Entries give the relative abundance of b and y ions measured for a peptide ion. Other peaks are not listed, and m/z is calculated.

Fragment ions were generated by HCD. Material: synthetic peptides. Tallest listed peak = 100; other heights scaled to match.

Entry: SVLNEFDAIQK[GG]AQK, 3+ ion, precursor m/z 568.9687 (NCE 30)
1) x 147.113 intensity 44 id y1
2) x 187.108 intensity 100 id b2
3) x 275.171 intensity 15 id y2
4) x 300.192 intensity 10 id b3
5) x 346.208 intensity 35 id y3
6) x 358.706 intensity 7 id y5^2+
7) x 415.248 intensity 11 id y6^2+
8) x 543.277 intensity 8 id b5
9) x 581.814 intensity 22 id y9^2+
10) x 588.346 intensity 52 id y4
11) x 646.336 intensity 20 id y10^2+
12) x 703.357 intensity 48 id y11^2+
13) x 716.405 intensity 96 id y5
14) x 759.899 intensity 58 id y12^2+
15) x 805.373 intensity 10 id b7
16) x 829.489 intensity 48 id y6
17) x 876.410 intensity 7 id b8
18) x 900.526 intensity 39 id y7
19) x 1015.553 intensity 59 id y8
20) x 1162.621 intensity 38 id y9
21) x 1291.664 intensity 15 id y10

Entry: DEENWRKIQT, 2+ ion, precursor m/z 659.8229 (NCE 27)
1) x 120.066 intensity 6 id y1
2) x 245.077 intensity 71 id b2
3) x 248.124 intensity 58 id y2
4) x 361.208 intensity 7 id y3
5) x 374.119 intensity 21 id b3
6) x 473.267 intensity 39 id y7^2+
7) x 479.723 intensity 5 id b7^2+
8) x 488.162 intensity 11 id b4
9) x 489.303 intensity 9 id y4
10) x 536.265 intensity 43 id b8^2+
11) x 537.788 intensity 68 id y8^2+
12) x 600.294 intensity 100 id b9^2+
13) x 602.309 intensity 99 id y9^2+
14) x 645.404 intensity 28 id y5
15) x 674.242 intensity 6 id b5
16) x 830.343 intensity 23 id b6
17) x 831.484 intensity 23 id y6
18) x 945.526 intensity 30 id y7
19) x 958.438 intensity 50 id b7
20) x 1071.522 intensity 70 id b8
21) x 1074.569 intensity 23 id y8

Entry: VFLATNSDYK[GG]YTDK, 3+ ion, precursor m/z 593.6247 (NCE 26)
1) x 147.113 intensity 6 id y1
2) x 247.144 intensity 76 id b2
3) x 262.140 intensity 8 id y2
4) x 360.228 intensity 11 id b3
5) x 363.187 intensity 15 id y3
6) x 384.698 intensity 1 id y5^2+
7) x 431.265 intensity 3 id b4
8) x 466.230 intensity 7 id y6^2+
9) x 523.743 intensity 1 id y7^2+
10) x 526.251 intensity 24 id y4
11) x 567.259 intensity 5 id y8^2+
12) x 624.281 intensity 14 id y9^2+
13) x 674.804 intensity 47 id y10^2+
14) x 710.323 intensity 59 id y11^2+
15) x 759.367 intensity 1 id b12^2+
16) x 766.865 intensity 100 id y12^2+
17) x 768.389 intensity 13 id y5
18) x 840.399 intensity 29 id y13^2+
19) x 848.415 intensity 2 id b8
20) x 931.452 intensity 11 id y6
21) x 1046.479 intensity 11 id y7
22) x 1133.511 intensity 15 id y8
23) x 1247.554 intensity 11 id y9
24) x 1348.602 intensity 8 id y10
25) x 1419.639 intensity 4 id y11

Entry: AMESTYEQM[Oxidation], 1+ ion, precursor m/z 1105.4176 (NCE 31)
1) x 166.053 intensity 73 id y1
2) x 203.085 intensity 29 id b2
3) x 294.112 intensity 100 id y2
4) x 332.127 intensity 36 id b3
5) x 419.159 intensity 12 id b4
6) x 423.154 intensity 13 id y3
7) x 586.218 intensity 37 id y4
8) x 683.271 intensity 11 id b6
9) x 812.313 intensity 9 id b7
10) x 940.372 intensity 7 id b8

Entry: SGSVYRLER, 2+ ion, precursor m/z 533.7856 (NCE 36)
1) x 145.061 intensity 32 id b2
2) x 175.119 intensity 100 id y1
3) x 232.093 intensity 45 id b3
4) x 287.177 intensity 4 id y4^2+
5) x 304.162 intensity 10 id y2
6) x 331.161 intensity 9 id b4
7) x 368.709 intensity 6 id y5^2+
8) x 382.208 intensity 4 id b7^2+
9) x 417.246 intensity 28 id y3
10) x 418.243 intensity 9 id y6^2+
11) x 461.759 intensity 7 id y7^2+
12) x 490.270 intensity 10 id y8^2+
13) x 650.326 intensity 17 id b6
14) x 736.410 intensity 6 id y5
15) x 763.410 intensity 7 id b7
16) x 892.452 intensity 43 id b8

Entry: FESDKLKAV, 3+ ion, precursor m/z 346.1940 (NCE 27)
1) x 118.086 intensity 54 id y1
2) x 189.123 intensity 58 id y2
3) x 215.655 intensity 1 id y4^2+
4) x 277.118 intensity 40 id b2
5) x 279.702 intensity 16 id y5^2+
6) x 317.218 intensity 45 id y3
7) x 337.216 intensity 15 id y6^2+
8) x 364.150 intensity 6 id b3
9) x 380.732 intensity 100 id y7^2+
10) x 430.302 intensity 31 id y4
11) x 445.253 intensity 85 id y8^2+
12) x 460.248 intensity 4 id b8^2+
13) x 479.177 intensity 4 id b4
14) x 558.397 intensity 22 id y5
15) x 607.272 intensity 1 id b5
16) x 673.424 intensity 15 id y6
17) x 720.356 intensity 3 id b6
18) x 760.456 intensity 9 id y7

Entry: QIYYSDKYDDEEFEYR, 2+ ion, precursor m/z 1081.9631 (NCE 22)
1) x 242.150 intensity 17 id b2
2) x 338.182 intensity 33 id y2
3) x 405.213 intensity 17 id b3
4) x 614.293 intensity 17 id y4
5) x 770.336 intensity 33 id b6
6) x 872.378 intensity 67 id y6
7) x 879.860 intensity 17 id y13^2+
8) x 898.430 intensity 33 id b7
9) x 961.392 intensity 100 id y14^2+
10) x 987.405 intensity 50 id y7
11) x 1102.432 intensity 33 id y8
12) x 1176.521 intensity 17 id b9
13) x 1265.496 intensity 50 id y9
14) x 1291.548 intensity 17 id b10
15) x 1393.591 intensity 33 id y10
16) x 1508.618 intensity 17 id y11
17) x 1595.650 intensity 33 id y12

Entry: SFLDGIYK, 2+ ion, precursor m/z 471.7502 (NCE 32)
1) x 147.113 intensity 14 id y1
2) x 235.108 intensity 43 id b2
3) x 310.176 intensity 73 id y2
4) x 423.260 intensity 3 id y3
5) x 428.234 intensity 1 id y7^2+
6) x 480.282 intensity 36 id y4
7) x 595.309 intensity 46 id y5
8) x 708.393 intensity 100 id y6
9) x 855.461 intensity 5 id y7

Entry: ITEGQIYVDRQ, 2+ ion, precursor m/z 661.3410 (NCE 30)
1) x 147.076 intensity 3 id y1
2) x 215.139 intensity 31 id b2
3) x 303.178 intensity 16 id y2
4) x 344.182 intensity 2 id b3
5) x 401.203 intensity 4 id b4
6) x 418.204 intensity 24 id y3
7) x 461.243 intensity 2 id y7^2+
8) x 517.273 intensity 32 id y4
9) x 529.262 intensity 17 id b5
10) x 554.275 intensity 2 id y9^2+
11) x 604.799 intensity 5 id y10^2+
12) x 642.346 intensity 5 id b6
13) x 680.336 intensity 100 id y5
14) x 793.420 intensity 55 id y6
15) x 904.477 intensity 3 id b8
16) x 921.479 intensity 13 id y7
17) x 978.500 intensity 53 id y8
18) x 1107.543 intensity 51 id y9
19) x 1208.591 intensity 20 id y10